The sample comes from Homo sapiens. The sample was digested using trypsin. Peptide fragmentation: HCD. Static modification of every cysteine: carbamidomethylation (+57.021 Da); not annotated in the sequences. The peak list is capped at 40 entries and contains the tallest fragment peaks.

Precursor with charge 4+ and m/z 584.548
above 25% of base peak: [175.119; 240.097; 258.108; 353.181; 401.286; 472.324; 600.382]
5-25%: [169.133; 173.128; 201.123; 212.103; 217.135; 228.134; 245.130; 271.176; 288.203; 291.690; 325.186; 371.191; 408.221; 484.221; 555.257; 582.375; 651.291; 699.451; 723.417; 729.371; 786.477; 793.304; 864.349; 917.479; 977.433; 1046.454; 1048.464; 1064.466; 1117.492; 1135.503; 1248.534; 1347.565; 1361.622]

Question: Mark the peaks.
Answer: y1 = 175.119, y2 = 288.203, y3 = 401.286, y4 = 472.324, y5 = 600.382, y6 = 699.451, y7 = 786.477, y13^2 = 723.417, y17^2 = 917.479, b2 = 258.108, b3 = 371.191, y2-17 = 271.176, b2-18 = 240.097, b3-18 = 353.181, b4-18 = 484.221, b5-18 = 555.257, b12-18 = 1347.565, internal LM-28 = 217.135, internal VQ = 228.134, internal LM = 245.130

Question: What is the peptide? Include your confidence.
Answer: EQLMASDDFGRDLASVQALLR (0.99)

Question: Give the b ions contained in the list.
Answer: b2 and b3.